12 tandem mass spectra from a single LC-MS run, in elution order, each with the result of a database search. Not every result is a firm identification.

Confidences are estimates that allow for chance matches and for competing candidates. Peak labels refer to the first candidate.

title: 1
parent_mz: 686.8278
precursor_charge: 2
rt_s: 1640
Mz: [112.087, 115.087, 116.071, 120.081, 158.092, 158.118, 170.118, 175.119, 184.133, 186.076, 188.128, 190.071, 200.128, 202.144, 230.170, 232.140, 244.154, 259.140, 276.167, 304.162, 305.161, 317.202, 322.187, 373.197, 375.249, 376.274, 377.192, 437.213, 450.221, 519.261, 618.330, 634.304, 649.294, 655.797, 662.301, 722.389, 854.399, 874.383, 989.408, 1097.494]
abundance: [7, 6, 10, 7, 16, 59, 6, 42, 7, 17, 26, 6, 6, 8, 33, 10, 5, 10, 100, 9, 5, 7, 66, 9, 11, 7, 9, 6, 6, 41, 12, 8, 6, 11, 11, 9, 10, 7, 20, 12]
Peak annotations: y1 +R at 175.119; y2 +T at 276.167; y7 at 854.399; b1 +(+229.16)-S at 317.202; b3 +SD at 519.261; b4 +V at 618.330; b8 at 1097.494; y1-17 at 158.092; y2-17 at 259.140; R-17 immonium at 112.087; whole tag at 230.170
What it could be:
  (+229.16)-SSDVSW(+3.99)SDTR [probable]
Bonds covered: 5 of 9
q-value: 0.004
Order not fixed by the main ion series: S2-D3, S5-D8

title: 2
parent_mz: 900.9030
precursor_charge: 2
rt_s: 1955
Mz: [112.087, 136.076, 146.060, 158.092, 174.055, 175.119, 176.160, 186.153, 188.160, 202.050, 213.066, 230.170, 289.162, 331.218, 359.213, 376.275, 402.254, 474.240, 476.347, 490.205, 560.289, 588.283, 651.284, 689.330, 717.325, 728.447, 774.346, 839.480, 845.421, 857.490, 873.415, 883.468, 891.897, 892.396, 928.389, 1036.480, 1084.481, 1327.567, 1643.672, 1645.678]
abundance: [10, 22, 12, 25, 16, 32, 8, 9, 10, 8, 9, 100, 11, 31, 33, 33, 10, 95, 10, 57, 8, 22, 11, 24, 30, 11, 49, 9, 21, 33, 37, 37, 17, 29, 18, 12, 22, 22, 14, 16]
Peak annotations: y1 +R at 175.119; y3 +GG at 289.162; y6 +GSW(+31.99) at 651.284; y8 +YN at 928.389; y10 +GV at 1084.481; y12 +NE at 1327.567; b1 +(+229.16)-E at 359.213; b2 +D at 474.240; b3 +N at 588.283; b4 +E at 717.325; b5 +G at 774.346; b6 +V at 873.415; b7 +Y at 1036.480; y1-17 at 158.092; y4-17 at 490.205; a1 at 331.218; a3 at 560.289; a4 at 689.330; a6 at 845.421; parent-18^2+ at 891.897; parent-17^2+ at 892.396; R-17 immonium at 112.087; Y immonium at 136.076; whole tag at 230.170
What it could be:
  (+229.16)-EDNEGVYNGSW(+31.99)GGR [probable]
Bonds covered: 10 of 13
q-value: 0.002
Order not fixed by the main ion series: G9-W11

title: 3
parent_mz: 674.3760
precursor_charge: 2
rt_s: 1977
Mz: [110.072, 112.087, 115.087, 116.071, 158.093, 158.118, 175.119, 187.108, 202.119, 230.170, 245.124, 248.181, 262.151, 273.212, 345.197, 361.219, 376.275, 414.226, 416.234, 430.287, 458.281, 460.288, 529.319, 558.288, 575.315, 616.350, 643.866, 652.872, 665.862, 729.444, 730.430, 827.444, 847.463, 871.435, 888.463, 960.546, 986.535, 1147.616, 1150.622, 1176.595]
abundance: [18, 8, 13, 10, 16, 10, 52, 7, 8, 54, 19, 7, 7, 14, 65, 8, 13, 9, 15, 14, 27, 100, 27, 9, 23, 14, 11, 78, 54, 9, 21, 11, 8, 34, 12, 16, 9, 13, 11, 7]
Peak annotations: y1 +R at 175.119; y2 +S at 262.151; y3 +V at 361.219; y4 +V at 460.288; y5 +D at 575.315; b1 +(+229.16)-D at 345.197; b2 +L at 458.281; b3 +A at 529.319; b4 +S at 616.350; b6 +R(+0.98)D at 888.463; y1-17 at 158.093; y2-17 at 245.124; y5-17 at 558.288; y9-17 at 986.535; b6-17 at 871.435; a2 at 430.287; parent-17^2+ at 665.862; VS internal at 187.108; R-17 immonium at 112.087; whole tag at 230.170
What it could be:
  (+229.16)-DLASR(+0.98)DVVSR [likely]

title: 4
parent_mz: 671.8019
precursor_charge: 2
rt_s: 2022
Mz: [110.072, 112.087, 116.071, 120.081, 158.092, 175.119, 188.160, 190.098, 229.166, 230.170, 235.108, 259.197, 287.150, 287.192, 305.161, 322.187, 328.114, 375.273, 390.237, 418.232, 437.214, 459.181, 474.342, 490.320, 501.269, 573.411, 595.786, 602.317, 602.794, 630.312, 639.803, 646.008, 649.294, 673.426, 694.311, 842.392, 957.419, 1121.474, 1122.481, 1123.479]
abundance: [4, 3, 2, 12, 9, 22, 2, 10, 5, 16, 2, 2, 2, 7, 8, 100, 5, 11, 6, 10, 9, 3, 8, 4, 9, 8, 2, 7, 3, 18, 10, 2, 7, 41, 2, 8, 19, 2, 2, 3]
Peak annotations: y1 +R at 175.119; y2 +F at 322.187; y3 +D at 437.214; y5 +PD at 649.294; b1 +(+229.16)-G at 287.192; b2 +M at 418.232; b4 +M(+15.99)E at 694.311; y1-17 at 158.092; y2-17 at 305.161; b3-64 at 501.269; b4-64 at 630.312; b6-64 at 842.392; b7-64 at 957.419; a1 at 259.197; a2 at 390.237; parent-64^2+ at 639.803; PDD internal at 328.114; R-17 immonium at 112.087; F immonium at 120.081; whole tag at 230.170
What it could be:
  (+229.16)-GMM(+15.99)EPDDFR [confident]
Bonds covered: 6 of 8
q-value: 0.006
Order not fixed by the main ion series: M3-E4, P5-D6

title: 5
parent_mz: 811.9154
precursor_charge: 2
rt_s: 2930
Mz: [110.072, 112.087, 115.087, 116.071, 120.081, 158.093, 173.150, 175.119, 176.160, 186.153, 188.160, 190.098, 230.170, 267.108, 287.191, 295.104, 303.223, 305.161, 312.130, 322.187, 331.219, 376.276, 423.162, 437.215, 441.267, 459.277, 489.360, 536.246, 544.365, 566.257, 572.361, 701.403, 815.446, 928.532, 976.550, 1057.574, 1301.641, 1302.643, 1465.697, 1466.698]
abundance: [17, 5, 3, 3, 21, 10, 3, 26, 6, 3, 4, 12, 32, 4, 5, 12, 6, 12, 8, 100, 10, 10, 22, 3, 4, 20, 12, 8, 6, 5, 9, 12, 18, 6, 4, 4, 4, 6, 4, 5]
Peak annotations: y1 +R at 175.119; y2 +F at 322.187; y3 +D at 437.215; y4 +E at 566.257; b1 +(+229.16)-T at 331.219; b2 +Q at 459.277; b3 +I at 572.361; b4 +E at 701.403; b5 +N at 815.446; b6 +I at 928.532; b7 +E at 1057.574; b9 +ED at 1301.641; y1-17 at 158.093; y2-17 at 305.161; b2-18 at 441.267; a1 at 303.223; a3 at 544.365; R-17 immonium at 112.087; F immonium at 120.081; whole tag at 230.170; b9 13C at 1302.643
What it could be:
  (+229.16)-TQIENIEEDFR [confident]
Bonds covered: 10 of 10
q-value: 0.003
Order not fixed by the main ion series: none

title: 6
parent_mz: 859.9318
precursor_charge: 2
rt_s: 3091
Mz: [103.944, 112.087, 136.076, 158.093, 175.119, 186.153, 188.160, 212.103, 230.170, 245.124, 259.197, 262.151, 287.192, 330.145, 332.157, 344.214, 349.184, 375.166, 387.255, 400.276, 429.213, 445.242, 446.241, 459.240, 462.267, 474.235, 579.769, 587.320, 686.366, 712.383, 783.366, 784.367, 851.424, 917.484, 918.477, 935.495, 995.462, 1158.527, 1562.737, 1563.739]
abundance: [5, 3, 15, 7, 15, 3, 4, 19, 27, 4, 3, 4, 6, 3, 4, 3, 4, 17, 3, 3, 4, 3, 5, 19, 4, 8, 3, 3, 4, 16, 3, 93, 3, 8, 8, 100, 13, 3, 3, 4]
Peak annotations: y1 +R at 175.119; y2 +S at 262.151; y3 +S at 349.184; y4 +L at 462.267; y8 at 935.495; b1 +(+229.16)-G at 287.192; b2 +G at 344.214; b3 +D at 459.240; b6 +D(-18.01)LD at 784.367; b8 +PN at 995.462; b9 +Y at 1158.527; y1-17 at 158.093; y2-17 at 245.124; y3-17 at 332.157; y4-17 at 445.242; y8-18 at 917.484; a1 at 259.197; parent-17^2+ at 851.424; PN internal at 212.103; PNY internal at 375.166; PNYV internal at 474.235; PNYVL internal at 587.320; R-17 immonium at 112.087; Y immonium at 136.076; whole tag at 230.170
What it could be:
  (+229.16)-GGDD(-18.01)LDPNYVLSSR [possible]
  (+229.16)-GGDDLD(-18.01)PNYVLSSR [possible]
The doubt is over which residue is modified.

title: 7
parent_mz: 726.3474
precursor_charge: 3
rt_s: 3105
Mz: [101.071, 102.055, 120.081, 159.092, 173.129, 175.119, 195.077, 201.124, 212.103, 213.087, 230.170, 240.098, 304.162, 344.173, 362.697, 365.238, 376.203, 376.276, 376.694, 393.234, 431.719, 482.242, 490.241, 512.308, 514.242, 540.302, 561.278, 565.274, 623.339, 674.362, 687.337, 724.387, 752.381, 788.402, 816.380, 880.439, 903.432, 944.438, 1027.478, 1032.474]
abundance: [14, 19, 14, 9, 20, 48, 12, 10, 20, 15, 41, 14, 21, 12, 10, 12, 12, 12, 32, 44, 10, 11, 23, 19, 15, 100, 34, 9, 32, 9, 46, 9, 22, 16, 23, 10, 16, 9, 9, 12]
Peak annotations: y1 +R at 175.119; y2 +E at 304.162; y3 +W at 490.241; y4 +A at 561.278; y5 +L at 674.362; y6 +N at 788.402; y7 +D at 903.432; y8 +E at 1032.474; b1 +(+229.16)-Y at 393.234; b2 +F at 540.302; b3 +M(+15.99) at 687.337; b4 +E at 816.380; b5 +Q at 944.438; b3-64 at 623.339; b4-64 at 752.381; b5-64 at 880.439; b6-18 at 1027.478; a1 at 365.238; a2 at 512.308; TV-28 internal at 173.129; TV internal at 201.124; Q immonium at 101.071; E immonium at 102.055; F immonium at 120.081; W immonium at 159.092; whole tag at 230.170
What it could be:
  (+229.16)-YFM(+15.99)EQTVEDNLAWER via the M+1 peak [confident]
Bonds covered: 13 of 14
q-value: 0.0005
Order not fixed by the main ion series: T6-V7

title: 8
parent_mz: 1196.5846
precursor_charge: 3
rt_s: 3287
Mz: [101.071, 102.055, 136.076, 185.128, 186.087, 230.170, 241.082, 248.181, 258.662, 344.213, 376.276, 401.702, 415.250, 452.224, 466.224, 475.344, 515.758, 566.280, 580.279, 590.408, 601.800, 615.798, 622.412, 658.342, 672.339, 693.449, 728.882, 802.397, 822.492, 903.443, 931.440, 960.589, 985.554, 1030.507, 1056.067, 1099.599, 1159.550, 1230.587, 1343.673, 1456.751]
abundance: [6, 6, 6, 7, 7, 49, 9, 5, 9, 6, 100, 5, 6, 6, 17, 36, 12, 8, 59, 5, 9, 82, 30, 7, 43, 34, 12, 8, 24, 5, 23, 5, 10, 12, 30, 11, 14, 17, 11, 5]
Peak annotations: y9 at 1159.550; y9^2+ at 580.279; y10 +A at 1230.587; y10^2+ at 615.798; y11 +L at 1343.673; y11^2+ at 672.339; y12 +L at 1456.751; y12^2+ at 728.882; Q immonium at 101.071; E immonium at 102.055
What it could be:
  (+229.16)-QK(+100.02)MN(+0.98)HSVTMSQEQIASLLANAFFC(+57.02)TFPR via the M+1 peak [unlikely]
  (+229.16)-QK(+100.02)MNHSVTMSQEQ(+0.98)IASLLANAFFC(+57.02)TFPR via the M+1 peak [unlikely]
  (+229.16)-QK(+100.02)MNHSVTMSQ(+0.98)EQIASLLANAFFC(+57.02)TFPR via the M+1 peak [unlikely]

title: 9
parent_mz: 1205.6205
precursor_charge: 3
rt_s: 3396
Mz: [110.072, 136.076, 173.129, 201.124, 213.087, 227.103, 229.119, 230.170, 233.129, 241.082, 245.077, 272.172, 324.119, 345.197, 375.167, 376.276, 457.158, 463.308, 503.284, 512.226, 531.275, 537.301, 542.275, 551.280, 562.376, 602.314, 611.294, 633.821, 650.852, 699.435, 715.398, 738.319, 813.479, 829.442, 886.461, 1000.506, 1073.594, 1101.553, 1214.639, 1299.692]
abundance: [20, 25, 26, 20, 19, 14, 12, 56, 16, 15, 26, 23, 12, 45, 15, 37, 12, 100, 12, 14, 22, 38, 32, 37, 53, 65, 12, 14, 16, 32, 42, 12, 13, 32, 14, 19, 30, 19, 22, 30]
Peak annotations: y1 +K(+229.16) at 376.276; y2 +S at 463.308; y3 +V at 562.376; y4 +H at 699.435; y5 +N at 813.479; y7 +PY at 1073.594; y7^2+ at 537.301; y9 +PE at 1299.692; b1 +(+229.16)-D at 345.197; b2 +W at 531.275; b3 +A at 602.314; b4 +L at 715.398; b5 +N at 829.442; b6 +G at 886.461; b7 +N at 1000.506; b8 +T at 1101.553; b9 +L at 1214.639; a2 at 503.284; LS-28 internal at 173.129; LS internal at 201.124; PE internal at 227.103; LD internal at 229.119; DE internal at 245.077; PYN internal at 375.167; PYNH internal at 512.226; PYNHV internal at 611.294; PEPYNH internal at 738.319; H immonium at 110.072; Y immonium at 136.076; whole tag at 230.170
What it could be:
  (+229.16)-DWALNGNTLSLDEETVIDVPEPYNHVSK(+229.16) via the M+1 peak [confident]
Bonds covered: 16 of 27
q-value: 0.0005
Order not fixed by the main ion series: S10-V19, P20-E21, P22-Y23

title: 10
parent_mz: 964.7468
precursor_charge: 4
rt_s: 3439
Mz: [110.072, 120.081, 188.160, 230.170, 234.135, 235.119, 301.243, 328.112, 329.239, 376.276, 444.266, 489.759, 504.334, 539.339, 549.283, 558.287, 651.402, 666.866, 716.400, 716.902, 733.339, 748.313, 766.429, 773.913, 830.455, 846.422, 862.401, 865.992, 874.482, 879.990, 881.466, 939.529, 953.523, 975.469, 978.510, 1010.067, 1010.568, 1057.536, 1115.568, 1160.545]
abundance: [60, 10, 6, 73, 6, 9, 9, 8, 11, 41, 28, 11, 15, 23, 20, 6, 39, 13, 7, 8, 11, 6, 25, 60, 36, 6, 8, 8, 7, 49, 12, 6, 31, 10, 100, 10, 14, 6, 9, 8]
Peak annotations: y1 +K(+229.16) at 376.276; y2 +Q at 504.334; y3 +F at 651.402; y4 +D at 766.429; y6 +PD at 978.510; y6^2+ at 489.759; y7 +H at 1115.568; y7^2+ at 558.287; b1 +(+229.16)-V at 329.239; b2 +D at 444.266; b4 +C(+57.02)E at 733.339; b5 +I at 846.422; b6 +E at 975.469; b7^2+ +K(+229.16) at 666.866; b8^2+ +V at 716.400; b9^2+ +D at 773.913; b10^2+ +L at 830.455; b11^2+ +V at 879.990; b12^2+ +F at 953.523; b13^2+ +L at 1010.067; y7-18^2+ at 549.283; a1 at 301.243; HP internal at 235.119; PDD internal at 328.112; H immonium at 110.072; F immonium at 120.081; whole tag at 230.170; b8^2+ 13C at 716.902; b13^2+ 13C at 1010.568
What it could be:
  (+229.16)-VDC(+57.02)EIEK(+229.16)VDLVFLM(+15.99)DGSNSIHPDDFQK(+229.16) via the M+2 peak [probable]
Bonds covered: 18 of 26
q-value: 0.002
Order not fixed by the main ion series: C3-E4, M14-I20, P22-D23

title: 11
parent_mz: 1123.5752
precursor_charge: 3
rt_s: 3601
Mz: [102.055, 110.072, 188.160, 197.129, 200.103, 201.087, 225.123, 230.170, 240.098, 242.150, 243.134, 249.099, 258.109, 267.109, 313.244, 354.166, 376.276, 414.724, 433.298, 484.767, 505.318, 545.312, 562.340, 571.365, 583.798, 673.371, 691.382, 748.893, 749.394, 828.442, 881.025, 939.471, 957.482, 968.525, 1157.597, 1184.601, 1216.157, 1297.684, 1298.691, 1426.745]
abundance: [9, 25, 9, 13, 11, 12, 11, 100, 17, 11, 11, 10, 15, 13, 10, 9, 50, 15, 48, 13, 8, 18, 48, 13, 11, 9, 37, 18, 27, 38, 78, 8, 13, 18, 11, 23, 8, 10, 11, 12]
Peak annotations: y1 +K(+229.16) at 376.276; y2 +G at 433.298; y3 +E at 562.340; y4 +E at 691.382; y5 +H at 828.442; y5^2+ at 414.724; y6 +E at 957.482; y8 +SL at 1157.597; b2 +QL at 242.150; y3-17 at 545.312; y4-18 at 673.371; y6-18 at 939.471; b2-17 at 225.123; b3-17 at 354.166; EA internal at 201.087; LE internal at 243.134; EH-18 internal at 249.099; EH internal at 267.109; E immonium at 102.055; H immonium at 110.072; whole tag at 230.170
What it could be:
  QLEAEK(+229.16)LELQSALEEAEASLEHEEGK(+229.16) [probable]
Bonds covered: 8 of 25
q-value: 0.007
Order not fixed by the main ion series: Q1-L2, E3-A18, S19-L20

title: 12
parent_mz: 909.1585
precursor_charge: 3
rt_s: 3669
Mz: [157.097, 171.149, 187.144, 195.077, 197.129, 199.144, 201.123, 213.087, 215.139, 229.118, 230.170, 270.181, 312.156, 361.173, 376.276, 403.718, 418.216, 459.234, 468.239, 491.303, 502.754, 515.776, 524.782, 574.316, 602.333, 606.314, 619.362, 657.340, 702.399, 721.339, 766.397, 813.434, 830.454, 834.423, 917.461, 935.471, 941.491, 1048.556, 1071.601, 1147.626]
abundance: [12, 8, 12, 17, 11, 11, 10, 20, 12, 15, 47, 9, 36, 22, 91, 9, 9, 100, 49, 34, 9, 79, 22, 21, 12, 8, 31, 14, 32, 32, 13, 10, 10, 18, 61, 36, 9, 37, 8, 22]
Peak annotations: y4 at 606.314; y5 +D at 721.339; y5^2+ at 361.173; y6 +L at 834.423; y5-64 at 657.340; whole tag at 230.170
What it could be:
  (+229.16)-QK(+229.16)MQQLEQMLTALDQM(+15.99)RR via the M+3 peak [possible]

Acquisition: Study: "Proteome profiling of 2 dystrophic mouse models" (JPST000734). The sample under study is from Mus musculus. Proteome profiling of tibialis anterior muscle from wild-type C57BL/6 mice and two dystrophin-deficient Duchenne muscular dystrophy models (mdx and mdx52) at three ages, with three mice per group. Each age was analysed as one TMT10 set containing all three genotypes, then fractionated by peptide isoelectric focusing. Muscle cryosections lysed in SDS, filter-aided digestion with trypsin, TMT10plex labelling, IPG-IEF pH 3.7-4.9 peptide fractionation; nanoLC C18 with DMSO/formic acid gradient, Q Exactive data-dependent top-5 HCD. Protease for the digest: trypsin. Instrument and fragmentation method: Q Exactive, HCD.